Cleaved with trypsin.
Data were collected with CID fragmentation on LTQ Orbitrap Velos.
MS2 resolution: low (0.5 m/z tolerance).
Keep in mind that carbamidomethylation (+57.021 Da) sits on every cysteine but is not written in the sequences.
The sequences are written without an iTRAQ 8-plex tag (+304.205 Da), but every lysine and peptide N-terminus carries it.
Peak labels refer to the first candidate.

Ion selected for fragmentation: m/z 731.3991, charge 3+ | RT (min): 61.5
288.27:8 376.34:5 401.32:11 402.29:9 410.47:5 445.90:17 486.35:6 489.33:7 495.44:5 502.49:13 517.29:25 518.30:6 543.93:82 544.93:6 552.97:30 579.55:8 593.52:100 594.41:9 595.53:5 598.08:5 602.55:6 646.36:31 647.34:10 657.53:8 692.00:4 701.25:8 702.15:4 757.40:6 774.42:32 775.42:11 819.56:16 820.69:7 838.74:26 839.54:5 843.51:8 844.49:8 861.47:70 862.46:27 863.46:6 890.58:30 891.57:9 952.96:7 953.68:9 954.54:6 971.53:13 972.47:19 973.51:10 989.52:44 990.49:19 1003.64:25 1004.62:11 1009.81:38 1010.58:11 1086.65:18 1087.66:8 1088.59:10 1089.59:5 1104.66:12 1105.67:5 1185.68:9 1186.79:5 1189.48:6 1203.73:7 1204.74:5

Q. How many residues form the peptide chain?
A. Residues: 18.

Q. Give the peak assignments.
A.
288.27: y2
402.29: y3
517.29: y4
646.36: y5
774.42: y6
861.47: y7
989.52: y8
495.44: y8²⁺
1088.59: y9
1189.48: y10
376.34: b1
489.33: b2
819.56: b6
890.58: b7
445.90: b7²⁺
1003.64: b8
502.49: b8²⁺
1104.66: b9
552.97: b9²⁺
1203.73: b10
602.55: b10²⁺
838.74: b14²⁺
952.96: b16²⁺
1009.81: b17²⁺
757.40: y6-NH3
971.53: y8-H2O
972.47: y8-NH3
1086.65: b9-H2O
543.93: b9-H2O²⁺
593.52: b10-H2O²⁺
657.53: b11-H2O²⁺
518.30: y4 isotope
775.42: y6 isotope
820.69: b6 isotope
862.46: y7 isotope
891.57: b7 isotope
973.51: y8-NH3 isotope
990.49: y8 isotope
1004.62: b8 isotope
1087.66: b9-H2O isotope
1089.59: y9 isotope
1105.67: b9 isotope
1204.74: b10 isotope

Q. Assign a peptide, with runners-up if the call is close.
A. ALTGTAALTVQSQEDNLR (prob. 0.99)

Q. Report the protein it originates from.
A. Leukotriene A-4 hydrolase (Lta4h, P30349, Rattus norvegicus), residues 34 to 51.